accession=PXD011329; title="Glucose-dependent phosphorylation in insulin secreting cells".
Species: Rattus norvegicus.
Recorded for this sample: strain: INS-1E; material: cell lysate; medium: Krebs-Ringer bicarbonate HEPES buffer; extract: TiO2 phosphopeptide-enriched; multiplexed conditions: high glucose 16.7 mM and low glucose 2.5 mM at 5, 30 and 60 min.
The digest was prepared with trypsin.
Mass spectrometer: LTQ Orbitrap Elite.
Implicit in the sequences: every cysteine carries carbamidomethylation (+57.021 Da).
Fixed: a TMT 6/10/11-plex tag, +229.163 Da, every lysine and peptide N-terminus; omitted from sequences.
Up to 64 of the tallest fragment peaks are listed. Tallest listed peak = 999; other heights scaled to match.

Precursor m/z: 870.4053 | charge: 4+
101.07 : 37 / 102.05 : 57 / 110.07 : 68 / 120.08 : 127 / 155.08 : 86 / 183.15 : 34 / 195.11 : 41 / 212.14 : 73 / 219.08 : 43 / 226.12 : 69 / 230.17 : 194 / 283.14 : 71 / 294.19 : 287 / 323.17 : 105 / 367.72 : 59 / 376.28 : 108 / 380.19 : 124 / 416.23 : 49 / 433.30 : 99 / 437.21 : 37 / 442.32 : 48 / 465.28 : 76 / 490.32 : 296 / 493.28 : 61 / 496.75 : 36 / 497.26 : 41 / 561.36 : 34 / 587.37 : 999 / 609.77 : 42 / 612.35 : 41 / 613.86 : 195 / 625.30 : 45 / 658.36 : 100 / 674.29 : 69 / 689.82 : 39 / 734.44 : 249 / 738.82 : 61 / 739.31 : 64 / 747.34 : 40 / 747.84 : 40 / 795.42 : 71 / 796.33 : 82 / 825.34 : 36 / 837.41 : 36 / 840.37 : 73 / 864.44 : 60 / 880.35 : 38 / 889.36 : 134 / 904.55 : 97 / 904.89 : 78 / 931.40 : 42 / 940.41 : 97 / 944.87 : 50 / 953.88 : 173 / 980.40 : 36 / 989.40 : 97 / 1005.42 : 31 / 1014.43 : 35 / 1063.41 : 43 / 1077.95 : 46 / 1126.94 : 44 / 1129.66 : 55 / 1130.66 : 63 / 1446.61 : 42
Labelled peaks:
- 376.28: y1
- 433.30: y2
- 490.32: y3
- 587.37: y4
- 294.19: y4^2
- 734.44: y5
- 367.72: y5^2
- 904.55: y7
- 1129.66: y9
- 613.86: y10^2
- 416.23: b2
- 658.36: b4
- 795.42: b5
- 609.77: b8^2
- 674.29: b9^2
- 738.82: b10^2
- 796.33: b11^2
- 889.36: b13^2
- 953.88: b14^2
- 989.40: b15^2
- 1126.94: b18^2
- 1446.61: b24^2
- 864.44: b6-H3PO4
- 496.75: b7-H3PO4^2
- 625.30: b9-H3PO4^2
- 689.82: b10-H3PO4^2
- 747.34: b11-H3PO4^2
- 840.37: b13-H3PO4^2
- 880.35: b13-H2O^2
- 904.89: b14-H3PO4^2
- 944.87: b14-H2O^2
- 940.41: b15-H3PO4^2
- 980.40: b15-H2O^2
- 1077.95: b18-H3PO4^2
- 155.08: int(GP)
- 195.11: int(PP)
- 219.08: int(AM[+15.9949])
- 226.12: int(PQ)
- 283.14: int(PQG)
- 323.17: int(PPQ)
- 380.19: int(LEH)
- 493.28: int(PPQGL)
- 101.07: immonium Q
- 102.05: immonium E
- 110.07: immonium H
- 120.08: immonium F
- 230.17: intact tag
- 497.26: b7-H3PO4^2 13C
- 739.31: b10^2 13C
- 747.84: b11-H3PO4^2 13C
- 1130.66: y9 13C
Shortlist:
* GELEHS[+79.9663]QQEEDGEEAM[+15.9949]AGPPQGLFPGGK 0.99
Modifications: phosphorylation on S6 and oxidation on M16 | Molecular formula: C139[13C]8H227N36[15N]2O55PS | Monoisotopic mass: 3477.5801 Da | Precursor mass error: +3.4 ppm | Share of listed intensity explained: 90% | Bond coverage: 18 of 27 | Taxon: Rattus norvegicus | Order taken from the database: G1-E2, L3-E4, S6-Q8, G12-E13, M16-G18, P20-Q21, G22-L23